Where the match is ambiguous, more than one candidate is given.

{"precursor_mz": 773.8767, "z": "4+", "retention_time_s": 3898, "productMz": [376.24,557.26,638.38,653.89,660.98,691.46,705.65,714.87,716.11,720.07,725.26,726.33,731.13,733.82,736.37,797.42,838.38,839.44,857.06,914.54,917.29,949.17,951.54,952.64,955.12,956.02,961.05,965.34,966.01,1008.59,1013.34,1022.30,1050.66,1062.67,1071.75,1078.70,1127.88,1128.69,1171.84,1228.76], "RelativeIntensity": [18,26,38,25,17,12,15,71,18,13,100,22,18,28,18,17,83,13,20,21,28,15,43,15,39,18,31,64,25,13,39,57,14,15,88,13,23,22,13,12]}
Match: VLYDAEISQIHQS(+27.99)VTDTNVILSM(+15.99)DNSR (prob. 0.10); alternatively VLYDAEIS(+27.99)QIHQSVTDTNVILSM(+15.99)DNSR (prob. 0.10); alternatively VLYDAEISQIHQSVT(+27.99)DTNVILSM(+15.99)DNSR (prob. 0.10); alternatively another sequence or form (prob. 0.70)
Observed mass: 3091.478 Da
Peaks accounted for under the best match: 376.24 (y3 or b3), 638.38 (y5), 725.26 (y6), 726.33 (y6 M+1), 797.42 (b14-H2O^2+), 838.38 (y7), 839.44 (y7 M+1), 857.06 (b15^2+), 914.54 (b16^2+), 951.54 (y8), 952.64 (y8 M+1), 961.05 (y25^3+), 965.34 (b17^2+), 1022.30 (b18^2+), 1050.66 (y9), 1062.67 (b19-H2O^2+), 1071.75 (b19^2+)

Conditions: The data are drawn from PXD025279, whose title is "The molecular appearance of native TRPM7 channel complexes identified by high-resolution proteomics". Enzyme used for proteolysis: trypsin. Analysis was carried out on LTQ Orbitrap Elite. Expect fragment mass errors of up to 0.5 m/z.